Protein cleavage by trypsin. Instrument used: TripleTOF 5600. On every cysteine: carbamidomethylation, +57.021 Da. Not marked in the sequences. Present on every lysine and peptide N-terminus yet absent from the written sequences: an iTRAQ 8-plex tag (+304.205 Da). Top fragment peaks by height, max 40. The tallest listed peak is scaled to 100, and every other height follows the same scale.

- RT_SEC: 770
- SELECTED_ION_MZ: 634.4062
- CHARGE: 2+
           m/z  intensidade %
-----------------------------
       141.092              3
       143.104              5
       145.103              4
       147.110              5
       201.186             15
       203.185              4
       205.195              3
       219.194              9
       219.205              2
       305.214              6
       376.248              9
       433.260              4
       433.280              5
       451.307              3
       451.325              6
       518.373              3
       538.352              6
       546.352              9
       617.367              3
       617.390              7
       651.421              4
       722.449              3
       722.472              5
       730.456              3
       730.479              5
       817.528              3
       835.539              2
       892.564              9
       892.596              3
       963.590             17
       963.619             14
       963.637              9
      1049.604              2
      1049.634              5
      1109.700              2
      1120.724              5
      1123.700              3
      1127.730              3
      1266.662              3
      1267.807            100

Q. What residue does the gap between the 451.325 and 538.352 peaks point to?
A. gap=87.027; residue=serine (S); residue mass=87.032

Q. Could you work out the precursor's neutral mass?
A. Subtract 1.00728 from the m/z and multiply the result by 2: 1266.798 Da.

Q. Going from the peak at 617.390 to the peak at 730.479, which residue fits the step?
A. The separation is 113.089, consistent with leucine or isoleucine (L/I) at residue mass 113.084.

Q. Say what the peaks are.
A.
376.248 → b(1)
451.325 → y(1)
538.352 → y(2)
546.352 → b(3)
617.390 → b(4)
722.472 → y(4)
730.479 → b(5)
835.539 → y(5)
892.564 → y(6)
1267.807 → prec

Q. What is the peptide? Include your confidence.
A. AGIALSK (confidence 0.98)

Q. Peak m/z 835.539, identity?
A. That peak, m/z 835.539, is y(5): the last 5 residues (IALSK), charge 1+.

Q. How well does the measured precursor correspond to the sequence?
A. Taking 634.4133 as the calculated m/z, the error equals -11.2 ppm.

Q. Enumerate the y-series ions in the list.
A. y1, y2, y4, y5 and y6.